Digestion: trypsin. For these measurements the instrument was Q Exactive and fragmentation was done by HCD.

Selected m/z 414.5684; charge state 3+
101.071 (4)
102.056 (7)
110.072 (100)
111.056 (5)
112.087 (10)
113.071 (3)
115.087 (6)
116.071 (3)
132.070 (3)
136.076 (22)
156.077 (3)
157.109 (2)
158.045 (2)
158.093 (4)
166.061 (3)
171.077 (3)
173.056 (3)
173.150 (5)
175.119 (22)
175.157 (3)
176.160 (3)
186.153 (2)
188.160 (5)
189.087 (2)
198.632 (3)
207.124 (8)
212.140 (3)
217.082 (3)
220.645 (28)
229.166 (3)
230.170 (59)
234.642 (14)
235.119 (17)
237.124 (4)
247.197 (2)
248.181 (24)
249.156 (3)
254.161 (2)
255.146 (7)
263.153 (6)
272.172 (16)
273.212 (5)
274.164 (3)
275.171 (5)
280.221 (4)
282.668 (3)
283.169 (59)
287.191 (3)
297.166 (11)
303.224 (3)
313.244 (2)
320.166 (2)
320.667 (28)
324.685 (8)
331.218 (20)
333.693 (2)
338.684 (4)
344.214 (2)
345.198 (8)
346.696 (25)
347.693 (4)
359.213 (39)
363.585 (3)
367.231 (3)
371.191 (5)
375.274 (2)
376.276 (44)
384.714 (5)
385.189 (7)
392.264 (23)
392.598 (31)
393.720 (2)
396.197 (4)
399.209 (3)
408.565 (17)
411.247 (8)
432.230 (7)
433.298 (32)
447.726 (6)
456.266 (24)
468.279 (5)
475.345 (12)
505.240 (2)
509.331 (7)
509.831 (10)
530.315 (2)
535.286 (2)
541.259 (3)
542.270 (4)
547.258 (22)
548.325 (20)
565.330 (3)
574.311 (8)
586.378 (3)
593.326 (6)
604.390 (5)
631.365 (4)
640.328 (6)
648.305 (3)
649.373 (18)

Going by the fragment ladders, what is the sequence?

Given a precursor m/z of 414.5684 and a charge of 3+, the neutral mass equals 1240.683 Da.

Series: y; read from: C-terminus; start: water plus a proton (19.018):
y1 376.276: +357.258 = K(+229.16)
y2 433.298: +57.022 = G
y3 548.325: +115.027 = D
y4 649.373: +101.048 = T
Gap between the last y ion and the whole peptide (MH+): 592.32 = a stretch of undetermined residues

Starting from a proton (1.007), the b series reads from the N-terminus:
b1 359.213: +358.206 = E with the terminal +229.16
b2 456.266: +97.053 = P
b3 593.326: +137.060 = H

Match: [+229.1629]-EPHTDGK[+229.1629], calculated mass 1240.682 Da.

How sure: confident, 99%
Ions assigned: {"y1 +K[+229.1629]": 376.276, "y2 +G": 433.298, "y3 +D": 548.325, "y4 +T": 649.373, "y5^2+ +H": 393.720, "b1 +[+229.1629]-E": 359.213, "b2 +P": 456.266, "b3 +H": 593.326, "b3^2+": 297.166, "b4^2+ +T": 347.693, "y3-H2O": 530.315, "y4-H2O": 631.365, "y5-H2O^2+": 384.714, "b4-H2O^2+": 338.684, "b5-H2O^2+": 396.197, "a1": 331.218, "a3": 565.330, "p-H2O^3+": 408.565, "immonium E": 102.056, "immonium H": 110.072, "whole tag": 230.170}